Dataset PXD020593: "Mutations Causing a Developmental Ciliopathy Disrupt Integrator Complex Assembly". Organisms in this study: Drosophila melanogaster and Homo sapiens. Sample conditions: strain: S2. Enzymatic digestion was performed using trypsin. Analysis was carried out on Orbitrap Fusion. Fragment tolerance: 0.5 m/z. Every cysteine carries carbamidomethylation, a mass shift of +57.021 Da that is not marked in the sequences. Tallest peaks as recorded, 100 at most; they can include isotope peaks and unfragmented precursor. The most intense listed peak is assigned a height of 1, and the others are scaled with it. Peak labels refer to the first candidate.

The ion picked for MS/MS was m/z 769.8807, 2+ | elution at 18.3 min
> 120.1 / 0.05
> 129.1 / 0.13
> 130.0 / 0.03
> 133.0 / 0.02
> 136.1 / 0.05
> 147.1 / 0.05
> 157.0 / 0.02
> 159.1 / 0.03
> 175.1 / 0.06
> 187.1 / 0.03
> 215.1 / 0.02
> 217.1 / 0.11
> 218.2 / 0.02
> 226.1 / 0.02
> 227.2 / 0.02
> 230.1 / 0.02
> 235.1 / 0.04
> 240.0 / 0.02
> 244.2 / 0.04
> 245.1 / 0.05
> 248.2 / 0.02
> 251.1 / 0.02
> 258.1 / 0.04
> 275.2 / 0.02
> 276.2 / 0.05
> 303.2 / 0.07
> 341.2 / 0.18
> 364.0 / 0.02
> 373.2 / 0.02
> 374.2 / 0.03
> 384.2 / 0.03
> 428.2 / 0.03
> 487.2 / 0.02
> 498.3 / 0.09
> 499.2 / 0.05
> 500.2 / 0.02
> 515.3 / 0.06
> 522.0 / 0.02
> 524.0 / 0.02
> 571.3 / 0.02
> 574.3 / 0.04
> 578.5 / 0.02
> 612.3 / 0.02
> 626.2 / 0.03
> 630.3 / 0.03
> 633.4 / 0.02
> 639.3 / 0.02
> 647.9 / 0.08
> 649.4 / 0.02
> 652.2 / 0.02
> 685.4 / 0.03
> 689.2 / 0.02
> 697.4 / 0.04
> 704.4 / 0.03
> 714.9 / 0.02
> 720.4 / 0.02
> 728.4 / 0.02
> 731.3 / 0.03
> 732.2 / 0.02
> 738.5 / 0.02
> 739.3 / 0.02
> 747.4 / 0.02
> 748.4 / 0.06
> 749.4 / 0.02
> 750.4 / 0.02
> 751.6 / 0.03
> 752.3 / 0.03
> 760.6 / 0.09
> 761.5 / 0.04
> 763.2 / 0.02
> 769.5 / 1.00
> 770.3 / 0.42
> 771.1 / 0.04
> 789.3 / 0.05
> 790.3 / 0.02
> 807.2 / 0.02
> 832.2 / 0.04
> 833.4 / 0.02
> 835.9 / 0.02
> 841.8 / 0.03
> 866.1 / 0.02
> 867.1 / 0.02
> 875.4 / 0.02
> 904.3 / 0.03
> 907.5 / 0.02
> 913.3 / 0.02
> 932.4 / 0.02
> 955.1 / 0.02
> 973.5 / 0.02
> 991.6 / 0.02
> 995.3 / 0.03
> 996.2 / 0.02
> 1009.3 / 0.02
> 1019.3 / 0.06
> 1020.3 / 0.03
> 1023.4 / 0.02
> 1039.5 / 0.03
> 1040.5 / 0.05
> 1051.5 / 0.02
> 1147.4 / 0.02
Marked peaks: imm. F (120.1), y1-H2O (129.1), imm. Y (136.1), y1 (147.1), a2 (217.1), y2-H2O (226.1), y2 (244.2), b2 (245.1), y3 (341.2), b3-H2O (374.2), y4 (428.2), y10^2 (574.3), y11^2 (647.9), y12^2 (704.4), b6 (750.4), p-H2O^2 (760.6), b7 (913.3), y9 (1019.3), y9 isotope (1020.3)
Proposed peptides:
* MIFKDDYPTSPPK [near certain, 99%]
PTMs: none; Formula: C71H107N15O21S; Calculated monoisotopic mass: 1537.7487 Da; Order taken from the database: P8-T9